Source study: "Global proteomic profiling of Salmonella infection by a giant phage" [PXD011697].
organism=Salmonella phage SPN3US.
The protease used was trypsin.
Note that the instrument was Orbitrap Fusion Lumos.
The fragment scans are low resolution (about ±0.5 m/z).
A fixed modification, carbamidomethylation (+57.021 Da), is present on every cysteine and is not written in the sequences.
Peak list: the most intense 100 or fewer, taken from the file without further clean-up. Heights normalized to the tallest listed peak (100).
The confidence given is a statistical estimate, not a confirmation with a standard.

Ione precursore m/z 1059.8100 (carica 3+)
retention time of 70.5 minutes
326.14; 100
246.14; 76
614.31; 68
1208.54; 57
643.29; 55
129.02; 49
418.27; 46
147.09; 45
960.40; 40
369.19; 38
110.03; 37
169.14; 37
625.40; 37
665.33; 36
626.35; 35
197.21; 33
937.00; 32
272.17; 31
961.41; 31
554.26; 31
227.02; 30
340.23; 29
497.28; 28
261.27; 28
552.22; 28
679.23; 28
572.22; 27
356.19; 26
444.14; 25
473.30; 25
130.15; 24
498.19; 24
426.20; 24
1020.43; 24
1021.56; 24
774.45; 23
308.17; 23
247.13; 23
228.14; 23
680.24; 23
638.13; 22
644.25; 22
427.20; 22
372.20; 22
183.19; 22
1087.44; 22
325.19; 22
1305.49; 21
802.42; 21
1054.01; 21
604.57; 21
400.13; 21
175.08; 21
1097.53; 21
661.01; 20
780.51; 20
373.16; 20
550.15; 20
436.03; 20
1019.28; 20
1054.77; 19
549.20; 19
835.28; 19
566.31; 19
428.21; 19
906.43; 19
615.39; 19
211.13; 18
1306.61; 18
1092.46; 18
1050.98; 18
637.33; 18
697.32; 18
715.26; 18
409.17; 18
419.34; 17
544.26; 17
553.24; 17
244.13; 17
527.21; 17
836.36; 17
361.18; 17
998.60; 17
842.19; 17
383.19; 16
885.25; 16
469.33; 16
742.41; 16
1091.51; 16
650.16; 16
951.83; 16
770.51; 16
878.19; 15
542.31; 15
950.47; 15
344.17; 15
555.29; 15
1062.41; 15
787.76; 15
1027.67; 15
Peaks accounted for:
147.09,y1 +K
246.14,y2 +V
361.18,y3 +D
418.27,y4 +G
614.31,y6 +PV
715.26,y7 +T
802.42,y8 +S
960.40,y10 +GT
1097.53,y11 +H
787.76,y15++
950.47,y18++ +PID
436.03,b3 +CM[Oxidation]Q
638.13,b5 +MA
1062.41,b9
129.02,y1-H2O
344.17,y3-NH3
550.15,b4-NH3
549.20,y11++ or b4-H2O
697.32,y7-H2O or y14-H2O++
1054.01,prec-H2O+++
110.03,Imm-H
419.34,y4 isotope
615.39,y6 isotope
First choice: CM[Oxidation]QMAMHGVDTPIDYLNSHGTSTPVGDVK (confidence 0.95)
Molecular formula: C132H209N37O46S4; Theoretical neutral mass: 3176.4035 Da; Mass error: +1.5 ppm; Intensity explained: 26%; Measured neutral mass: 3176.408 Da; Order not fixed by the main ion series: C1-Q3, M4-A5, M6-V9, D10-T11, P12-D14, Y15-S18, G20-T21, P24-V25